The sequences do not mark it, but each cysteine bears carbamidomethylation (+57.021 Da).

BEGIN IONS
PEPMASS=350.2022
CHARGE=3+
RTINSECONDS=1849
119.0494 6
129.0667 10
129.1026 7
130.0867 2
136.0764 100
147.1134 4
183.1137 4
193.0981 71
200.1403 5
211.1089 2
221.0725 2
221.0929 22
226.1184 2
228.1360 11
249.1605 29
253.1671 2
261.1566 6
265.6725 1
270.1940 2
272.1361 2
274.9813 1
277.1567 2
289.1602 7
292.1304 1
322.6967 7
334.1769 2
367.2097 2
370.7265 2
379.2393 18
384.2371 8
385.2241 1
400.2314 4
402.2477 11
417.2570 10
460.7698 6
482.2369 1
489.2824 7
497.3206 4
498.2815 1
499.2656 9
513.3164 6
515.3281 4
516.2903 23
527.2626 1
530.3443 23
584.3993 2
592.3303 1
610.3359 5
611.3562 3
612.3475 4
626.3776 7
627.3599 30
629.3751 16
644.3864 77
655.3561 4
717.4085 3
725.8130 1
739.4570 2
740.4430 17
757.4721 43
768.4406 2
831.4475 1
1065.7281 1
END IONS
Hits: {"AGYLNLRNK": "99%"}
Mods: none; Calculated mass: 1047.5825 Da; Precursor error: +2.1 ppm; Share of listed intensity explained: 80%; Cleavages seen: 8 of 8
Peak identities: 129.07: b2, 129.10: y1-H2O, 130.09: y1-NH3, 136.08: imm. Y, 147.11: y1, 193.10: int. GY-CO, 200.14: int. LN-CO, 221.09: int. GY, 228.14: int. LN, 249.16: int. YL-CO, 261.16: y2, 265.67: y4++, 270.19: int. LR, 277.16: int. YL, 292.13: b3, 322.70: y5++, 334.18: int. GYL, 370.73: y6-NH3++, 379.24: y6++, 384.24: int. NLR, 400.23: y3-NH3, 417.26: y3, 460.77: y7++, 489.28: y8++, 497.32: int. LNLR, 498.28: int. NLRN, 513.32: y4-NH3, 530.34: y4, 627.36: y5-NH3, 644.39: y5, 740.44: y6-NH3, 757.47: y6

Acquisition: The sample was prepared from Homo sapiens. The protease here was trypsin. Fragmentation mode: HCD.